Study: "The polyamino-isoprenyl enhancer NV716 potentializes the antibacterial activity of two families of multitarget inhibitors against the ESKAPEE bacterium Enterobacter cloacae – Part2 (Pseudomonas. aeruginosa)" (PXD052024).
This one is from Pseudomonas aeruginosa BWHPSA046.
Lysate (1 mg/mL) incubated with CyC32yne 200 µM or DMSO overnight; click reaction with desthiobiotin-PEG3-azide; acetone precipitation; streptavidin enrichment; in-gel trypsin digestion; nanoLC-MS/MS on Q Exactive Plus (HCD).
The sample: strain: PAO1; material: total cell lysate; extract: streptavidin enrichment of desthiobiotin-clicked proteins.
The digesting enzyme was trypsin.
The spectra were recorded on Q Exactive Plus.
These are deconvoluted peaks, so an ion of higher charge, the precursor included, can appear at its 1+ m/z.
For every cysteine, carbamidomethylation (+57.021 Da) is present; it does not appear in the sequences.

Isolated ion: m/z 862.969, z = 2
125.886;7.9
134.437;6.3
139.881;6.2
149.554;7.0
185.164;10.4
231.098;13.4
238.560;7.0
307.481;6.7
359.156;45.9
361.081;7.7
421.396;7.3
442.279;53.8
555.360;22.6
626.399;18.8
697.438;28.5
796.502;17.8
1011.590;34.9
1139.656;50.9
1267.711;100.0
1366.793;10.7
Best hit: TEQVGAGASQVAALPAVR (secure, 99%)
Mods: none
Monoisotopic mass: 1723.9217 Da
Matched intensity: 86%
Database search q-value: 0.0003
From protein: Cytidylate kinase (cmk, Q9HZ70)
Location: 95-112
Precursor neutral mass: 1723.923 Da
Residues the ladder does not order: T1-E2, G5-A6, G7-A8, S9-Q10, P15-R18
Ions assigned:
m/z 1267.711: y14
m/z 442.279: y4
m/z 1139.656: y12
m/z 359.156: b3
m/z 1011.590: y10
m/z 697.438: y7
m/z 555.360: y5
m/z 626.399: y6
m/z 796.502: y8
m/z 231.098: b2
m/z 1366.793: y15